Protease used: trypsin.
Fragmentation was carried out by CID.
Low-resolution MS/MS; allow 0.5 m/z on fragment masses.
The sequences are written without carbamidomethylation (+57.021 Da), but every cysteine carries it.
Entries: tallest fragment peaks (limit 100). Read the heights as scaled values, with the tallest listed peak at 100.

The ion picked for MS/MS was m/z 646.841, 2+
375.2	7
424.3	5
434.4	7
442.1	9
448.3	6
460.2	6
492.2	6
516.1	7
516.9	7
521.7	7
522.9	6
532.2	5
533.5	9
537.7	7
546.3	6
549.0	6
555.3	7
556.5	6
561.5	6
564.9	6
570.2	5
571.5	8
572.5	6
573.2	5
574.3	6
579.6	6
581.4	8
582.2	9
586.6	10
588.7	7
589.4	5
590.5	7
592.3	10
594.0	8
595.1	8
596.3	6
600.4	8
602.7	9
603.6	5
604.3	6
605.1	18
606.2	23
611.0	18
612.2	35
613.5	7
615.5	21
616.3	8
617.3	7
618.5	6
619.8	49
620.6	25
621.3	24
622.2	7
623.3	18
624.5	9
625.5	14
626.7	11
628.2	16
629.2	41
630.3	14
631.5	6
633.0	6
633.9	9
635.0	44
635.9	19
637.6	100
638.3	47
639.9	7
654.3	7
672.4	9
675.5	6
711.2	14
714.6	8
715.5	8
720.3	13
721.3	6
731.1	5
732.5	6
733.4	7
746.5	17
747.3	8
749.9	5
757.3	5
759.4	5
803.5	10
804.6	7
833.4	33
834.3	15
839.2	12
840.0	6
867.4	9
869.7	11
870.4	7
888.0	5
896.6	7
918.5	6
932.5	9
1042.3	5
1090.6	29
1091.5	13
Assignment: TTGTVLVEMVDK (prob. 99%)
Molecular formula: C55H97N13O20S | Calculated mass: 1291.6694 Da | Matched intensity: 25% | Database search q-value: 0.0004 | Measured neutral mass: 1291.667 Da | Residues the ladder does not order: G3-V5, M9-K12
Assignments:
* 442.1 = b(5)-H2O
* 460.2 = b(5)
* 492.2 = y(4)
* 555.3 = b(6)-H2O
* 604.3 = y(5)-NH3
* 621.3 = y(5)
* 622.2 = y(5) isotope
* 637.6 = precursor-H2O++
* 654.3 = b(7)-H2O
* 672.4 = b(7)
* 720.3 = y(6)
* 721.3 = y(6) isotope
* 833.4 = y(7)
* 834.3 = y(7) isotope
* 932.5 = y(8) or b(9)
* 1090.6 = y(10)
* 1091.5 = y(10) isotope